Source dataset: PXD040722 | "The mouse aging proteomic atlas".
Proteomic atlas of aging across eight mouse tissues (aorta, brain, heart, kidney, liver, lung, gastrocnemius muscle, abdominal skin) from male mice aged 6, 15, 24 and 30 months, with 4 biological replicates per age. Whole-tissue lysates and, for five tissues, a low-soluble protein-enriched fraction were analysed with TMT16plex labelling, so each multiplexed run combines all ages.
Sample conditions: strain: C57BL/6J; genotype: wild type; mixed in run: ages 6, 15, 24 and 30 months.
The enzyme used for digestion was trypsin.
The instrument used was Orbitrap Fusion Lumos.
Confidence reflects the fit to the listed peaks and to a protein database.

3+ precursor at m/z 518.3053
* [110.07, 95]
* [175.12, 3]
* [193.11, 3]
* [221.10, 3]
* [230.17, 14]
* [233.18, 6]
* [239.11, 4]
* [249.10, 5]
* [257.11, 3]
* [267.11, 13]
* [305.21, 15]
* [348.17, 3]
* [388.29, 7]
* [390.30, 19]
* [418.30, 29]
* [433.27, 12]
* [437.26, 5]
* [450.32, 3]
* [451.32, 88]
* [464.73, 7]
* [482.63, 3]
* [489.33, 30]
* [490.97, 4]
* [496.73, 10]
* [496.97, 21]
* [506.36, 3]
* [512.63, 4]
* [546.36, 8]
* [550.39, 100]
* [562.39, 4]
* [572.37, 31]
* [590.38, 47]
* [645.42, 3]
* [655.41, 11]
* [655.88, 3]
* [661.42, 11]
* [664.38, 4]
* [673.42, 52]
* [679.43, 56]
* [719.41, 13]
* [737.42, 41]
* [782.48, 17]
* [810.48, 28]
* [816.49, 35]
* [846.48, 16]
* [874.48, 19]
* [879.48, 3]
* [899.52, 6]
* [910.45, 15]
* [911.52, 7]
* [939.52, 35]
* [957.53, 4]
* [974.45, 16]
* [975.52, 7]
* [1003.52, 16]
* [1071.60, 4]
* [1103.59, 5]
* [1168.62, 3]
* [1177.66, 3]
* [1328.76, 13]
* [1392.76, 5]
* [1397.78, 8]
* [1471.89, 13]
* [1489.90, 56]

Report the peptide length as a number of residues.
8 residues.

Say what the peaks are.
110.07: imm. H
239.11: int. HE-CO
249.10: int. HE-H2O
267.11: int. HE
305.21: whole tag
390.30: a1
418.30: b1
451.32: y1
489.33: b2
496.97: parent-CH4SO³⁺
550.39: y2
562.39: a3
572.37: b3-H2O
590.38: b3
661.42: y3-H2O
673.42: b4-CH4SO
679.43: y3
719.41: b4-H2O
737.42: b4
810.48: b5-CH4SO
816.49: y4
846.48: a5
874.48: b5
899.52: y5-CH4SO
939.52: b6-CH4SO
975.52: a6
1003.52: b6
1071.60: y7-CH4SO

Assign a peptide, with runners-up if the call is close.
(tmtpro)-IATM(ox)HEVK(tmtpro)
Confidence: firm, 99%

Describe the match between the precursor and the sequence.
The m/z calculates to 518.3053, so the error is 0.0 ppm.

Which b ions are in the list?
b1, b2, b3, b4, b5 and b6.

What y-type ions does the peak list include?
y1, y2, y3 and y4.

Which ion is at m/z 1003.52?
Identity of m/z 1003.52: b6 - the first 6 residues (IATMHE), charge 1+.